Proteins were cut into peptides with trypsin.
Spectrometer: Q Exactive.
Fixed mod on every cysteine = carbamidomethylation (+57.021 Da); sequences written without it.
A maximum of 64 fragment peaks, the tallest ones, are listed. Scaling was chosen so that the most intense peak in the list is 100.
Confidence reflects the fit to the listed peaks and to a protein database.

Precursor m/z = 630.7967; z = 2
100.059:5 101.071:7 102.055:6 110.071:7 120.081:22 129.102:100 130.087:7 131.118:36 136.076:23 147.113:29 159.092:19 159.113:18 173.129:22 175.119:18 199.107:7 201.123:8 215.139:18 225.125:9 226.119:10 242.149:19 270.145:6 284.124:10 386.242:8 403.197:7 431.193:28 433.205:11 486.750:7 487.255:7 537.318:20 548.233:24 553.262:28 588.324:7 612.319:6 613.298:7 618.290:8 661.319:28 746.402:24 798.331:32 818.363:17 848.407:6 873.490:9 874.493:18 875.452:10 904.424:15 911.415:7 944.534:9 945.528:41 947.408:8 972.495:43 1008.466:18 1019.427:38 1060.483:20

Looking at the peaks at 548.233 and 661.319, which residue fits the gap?
The two peaks differ by 113.086; this matches leucine or isoleucine (L/I), residue mass 113.084.

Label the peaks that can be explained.
y1-H2O 129.102
y1 147.113
y6 661.319
y5 548.233
immonium W 159.092
b2 242.149
y8 904.424
y4 433.205
b2-NH3 225.125
immonium Q 101.071
y1-NH3 130.087

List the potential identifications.
LQDGWLDNGDK, firm

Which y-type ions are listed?
y1, y4, y5, y6 and y8.

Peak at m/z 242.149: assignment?
You are looking at b2 at m/z 242.149, which corresponds to the first 2 residues (LQ), charge 1+.

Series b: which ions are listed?
b2.

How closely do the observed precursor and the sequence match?
The calculated m/z comes out at 630.7964, for an error of +0.5 ppm.